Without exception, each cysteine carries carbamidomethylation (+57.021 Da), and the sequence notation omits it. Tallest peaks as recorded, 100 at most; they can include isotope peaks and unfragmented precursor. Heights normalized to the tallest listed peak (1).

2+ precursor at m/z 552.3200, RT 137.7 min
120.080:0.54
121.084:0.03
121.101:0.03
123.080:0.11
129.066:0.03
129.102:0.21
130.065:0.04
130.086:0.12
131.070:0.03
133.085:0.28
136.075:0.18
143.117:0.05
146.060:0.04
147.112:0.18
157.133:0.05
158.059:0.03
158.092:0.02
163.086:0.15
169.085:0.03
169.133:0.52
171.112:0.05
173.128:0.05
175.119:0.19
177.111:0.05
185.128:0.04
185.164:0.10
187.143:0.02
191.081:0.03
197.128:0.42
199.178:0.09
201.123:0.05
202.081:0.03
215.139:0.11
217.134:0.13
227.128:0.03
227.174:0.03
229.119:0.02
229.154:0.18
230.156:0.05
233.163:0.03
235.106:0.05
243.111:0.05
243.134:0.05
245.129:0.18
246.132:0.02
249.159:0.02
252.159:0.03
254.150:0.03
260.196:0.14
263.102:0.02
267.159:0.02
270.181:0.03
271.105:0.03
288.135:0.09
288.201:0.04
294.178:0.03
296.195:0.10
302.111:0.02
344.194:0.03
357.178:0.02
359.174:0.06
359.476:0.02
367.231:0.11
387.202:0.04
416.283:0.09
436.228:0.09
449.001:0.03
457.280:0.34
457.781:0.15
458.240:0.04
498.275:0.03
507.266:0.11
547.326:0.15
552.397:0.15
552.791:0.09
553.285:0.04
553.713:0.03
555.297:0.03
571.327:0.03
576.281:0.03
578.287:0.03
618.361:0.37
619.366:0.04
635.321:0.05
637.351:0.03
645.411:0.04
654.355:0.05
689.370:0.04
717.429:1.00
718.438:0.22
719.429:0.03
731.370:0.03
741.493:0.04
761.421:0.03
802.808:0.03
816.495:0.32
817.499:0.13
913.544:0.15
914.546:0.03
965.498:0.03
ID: [Carbamyl]-FPVVAMGVLK
Match confidence: 90%
Alternative assignments: n/a
Precursor error: +4.1 ppm
Protein match: Negative elongation factor C/D (NELFCD, Q8IXH7)
Protein's organism: Homo sapiens
Peak assignments: 147.112: y(1), 260.196: y(2), 416.283: y(4), 547.326: y(5), 618.361: y(6), 717.429: y(7), 816.495: y(8), 913.544: y(9), 457.280: y(9)^2+, 191.081: b(1), 288.135: b(2), 387.202: b(3), 129.102: y(1)-H2O, 130.086: y(1)-NH3, 163.086: a(1), 143.117: VA-CO internal, 169.133: PV-CO internal, 171.112: VA internal, 197.128: PV internal, 270.181: VVA internal, 296.195: PVV internal, 359.174: VAMG internal, 367.231: PVVA internal, 498.275: PVVAM internal, 555.297: PVVAMG internal, 120.080: imm(F), 121.084: imm(F) isotope, 457.781: y(9)^2+ isotope, 619.366: y(6) isotope, 718.438: y(7) isotope, 817.499: y(8) isotope, 914.546: y(9) isotope

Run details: Species of origin: Homo sapiens. Sample conditions: run type: fraction series; strain: HEK293; material: cells; dose: 1 mg peptide; fraction: 03. The proteins underwent trypsin digestion. Fragmentation was carried out by HCD.